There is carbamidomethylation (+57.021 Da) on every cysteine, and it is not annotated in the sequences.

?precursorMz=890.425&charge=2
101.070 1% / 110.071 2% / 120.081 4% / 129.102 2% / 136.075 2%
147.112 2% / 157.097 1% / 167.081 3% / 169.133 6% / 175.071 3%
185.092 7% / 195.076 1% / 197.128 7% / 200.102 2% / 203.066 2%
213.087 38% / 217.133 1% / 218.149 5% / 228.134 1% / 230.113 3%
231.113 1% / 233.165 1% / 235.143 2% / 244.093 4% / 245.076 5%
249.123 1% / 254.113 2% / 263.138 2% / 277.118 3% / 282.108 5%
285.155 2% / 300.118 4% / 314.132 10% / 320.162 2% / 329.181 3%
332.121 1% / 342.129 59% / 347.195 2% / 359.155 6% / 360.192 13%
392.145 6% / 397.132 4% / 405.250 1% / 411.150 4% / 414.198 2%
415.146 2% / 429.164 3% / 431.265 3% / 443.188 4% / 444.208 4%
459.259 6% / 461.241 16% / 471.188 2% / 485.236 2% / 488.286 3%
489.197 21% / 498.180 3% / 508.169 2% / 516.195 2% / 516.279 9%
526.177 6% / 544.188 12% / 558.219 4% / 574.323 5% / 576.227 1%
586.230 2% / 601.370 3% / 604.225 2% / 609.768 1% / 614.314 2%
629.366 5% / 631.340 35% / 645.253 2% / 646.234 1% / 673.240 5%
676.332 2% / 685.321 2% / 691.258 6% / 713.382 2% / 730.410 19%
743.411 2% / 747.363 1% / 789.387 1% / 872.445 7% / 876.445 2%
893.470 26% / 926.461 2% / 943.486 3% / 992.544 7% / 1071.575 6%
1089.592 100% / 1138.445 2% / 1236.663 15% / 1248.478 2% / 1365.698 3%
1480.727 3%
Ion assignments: F immonium = 120.081 | y(1)-H2O = 129.102 | Y immonium = 136.075 | y(1) = 147.112 | int VG = 157.097 | int SP-H2O = 167.081 | int PV-CO = 169.133 | a(2) = 175.071 | int SP = 185.092 | int PV = 197.128 | b(2) = 203.066 | int PD = 213.087 | y(2) = 218.149 | int IN = 228.134 | int VY-CO = 235.143 | int NE = 244.093 | int DE = 245.076 | int EF-CO = 249.123 | int VY = 263.138 | int EF = 277.118 | b(3)-H2O = 282.108 | int GIN = 285.155 | b(3) = 300.118 | int YVG = 320.162 | y(3)-H2O = 329.181 | int PDE = 342.129 | y(3) = 347.195 | int PVY = 360.192 | int DEF = 392.145 | b(4)-H2O = 397.132 | int GINE = 414.198 | b(4) = 415.146 | int SPDE = 429.164 | y(4)-NH3 = 444.208 | int PVYV = 459.259 | y(4) = 461.241 | int PDEF = 489.197 | a(5) = 516.195 | int PVYVG = 516.279 | b(5)-H2O = 526.177 | b(5) = 544.188 | y(5) = 574.323 | y(6)-NH3 = 614.314 | int PVYVGI = 629.366 | y(6) = 631.340 | b(6)-H2O = 673.240 | int PDEFPV = 685.321 | b(6) = 691.258 | y(7)-NH3 = 713.382 | y(7) = 730.410 | y(14)^2 = 789.387 | y(8)-NH3 = 876.445 | y(8) = 893.470 | y(9) = 992.544 | y(10)-H2O = 1071.575 | y(10) = 1089.592 | y(11) = 1236.663 | y(12) = 1365.698 | y(13) = 1480.727
ID: DSPDEFPVYVGINEAK [confident, 99%]
Calculated monoisotopic mass: 1778.8363 Da; Intensity explained: 85%; Bond coverage: 14 of 15; Observed mass: 1778.835 Da; Order not shown by the fragments: D1-S2

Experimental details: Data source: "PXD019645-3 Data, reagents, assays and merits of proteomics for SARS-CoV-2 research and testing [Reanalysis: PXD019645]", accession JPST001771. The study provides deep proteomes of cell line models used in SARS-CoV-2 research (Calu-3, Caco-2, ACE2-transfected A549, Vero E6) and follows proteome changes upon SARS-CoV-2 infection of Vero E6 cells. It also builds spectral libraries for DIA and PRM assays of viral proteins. The protease used was trypsin. MS instrument: Orbitrap Fusion Lumos.